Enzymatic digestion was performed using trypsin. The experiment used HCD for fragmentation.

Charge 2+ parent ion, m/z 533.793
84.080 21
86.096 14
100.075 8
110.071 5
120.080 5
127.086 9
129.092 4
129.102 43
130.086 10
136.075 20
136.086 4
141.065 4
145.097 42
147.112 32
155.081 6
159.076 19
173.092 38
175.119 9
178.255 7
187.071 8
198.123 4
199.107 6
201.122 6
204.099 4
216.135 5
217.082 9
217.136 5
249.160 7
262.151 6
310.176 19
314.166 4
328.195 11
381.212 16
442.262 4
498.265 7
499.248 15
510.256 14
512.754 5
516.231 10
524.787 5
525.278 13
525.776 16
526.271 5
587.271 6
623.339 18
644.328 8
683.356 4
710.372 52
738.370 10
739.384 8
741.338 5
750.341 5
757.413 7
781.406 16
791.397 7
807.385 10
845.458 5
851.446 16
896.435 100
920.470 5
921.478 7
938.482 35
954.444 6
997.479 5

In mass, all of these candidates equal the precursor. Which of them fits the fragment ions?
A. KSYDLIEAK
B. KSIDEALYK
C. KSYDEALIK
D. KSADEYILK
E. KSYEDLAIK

Candidate B. Matched b and y ions: 5 for A, 10 for B, 6 for C, 6 for D and 6 for E.

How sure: 0.99
Fragment assignments:
ion	m/z
y1+	147.112
y2+	310.176
y5+	623.339
y6+	738.370
y7+	851.446
y8+	938.482
b2+	216.135
b6+	644.328
b7+	757.413
b8+	920.470
y1-H2O+	129.102
y1-NH3+	130.086
b2-H2O+	198.123
b2-NH3+	199.107
b7-H2O+	739.384
p-H2O++	524.787
p-NH3++	525.278
K-NH3 immonium	84.080
L/I immonium	86.096
Y immonium	136.075
p-NH3++ isotope	525.776